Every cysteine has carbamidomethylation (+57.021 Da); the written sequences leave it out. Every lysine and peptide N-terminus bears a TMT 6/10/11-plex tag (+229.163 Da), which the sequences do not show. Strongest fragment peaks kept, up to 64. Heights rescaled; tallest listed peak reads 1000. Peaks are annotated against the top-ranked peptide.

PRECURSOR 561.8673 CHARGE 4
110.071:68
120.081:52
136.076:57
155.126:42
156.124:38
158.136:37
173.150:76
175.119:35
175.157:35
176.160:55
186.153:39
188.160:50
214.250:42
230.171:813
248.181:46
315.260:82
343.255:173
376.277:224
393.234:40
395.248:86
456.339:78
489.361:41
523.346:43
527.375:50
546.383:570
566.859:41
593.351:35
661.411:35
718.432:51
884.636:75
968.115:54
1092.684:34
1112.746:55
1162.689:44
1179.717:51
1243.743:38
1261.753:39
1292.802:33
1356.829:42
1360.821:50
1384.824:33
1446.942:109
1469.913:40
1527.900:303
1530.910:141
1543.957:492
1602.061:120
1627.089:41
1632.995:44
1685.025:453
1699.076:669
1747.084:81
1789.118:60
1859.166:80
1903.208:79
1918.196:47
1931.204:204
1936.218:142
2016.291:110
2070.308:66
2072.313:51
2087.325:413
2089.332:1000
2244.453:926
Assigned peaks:
376.277  y1
489.361  y2
546.383  y3
661.411  y4
718.432  y5
566.859  y7 2+
1261.753  y8
1360.821  y9
1789.118  y11
343.255  b1
456.339  b2
527.375  b3
884.636  b4
1112.746  b6
1699.076  b10
1243.743  y8-H2O
315.260  a1
2244.453  parent
230.171  tag ion
Putative IDs:
* LIAKVEGKGN[Deamidated]GIK 99%
Formula: C91[13C]16H186N20[15N]4O26
Cleavages seen: 11 of 12
Observed mass: 2243.440 Da
Order not shown by the fragments: G7-K8

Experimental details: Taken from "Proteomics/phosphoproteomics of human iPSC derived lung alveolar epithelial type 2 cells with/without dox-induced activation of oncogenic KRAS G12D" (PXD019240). Taxon: Homo sapiens. Sample details: strain: iPSC line with NKX2-1 GFP and SFTPC tdTomato reporters; material: iPSC-derived alveolar epithelial type 2 cells; genotype: doxycycline-inducible KRAS G12D in AAVS1; extract: whole proteome; tmt mix: doxycycline vs vehicle. enzyme=trypsin. Spectrometer: Q Exactive HF-X. Note that fragments of known charge are reported as if singly charged.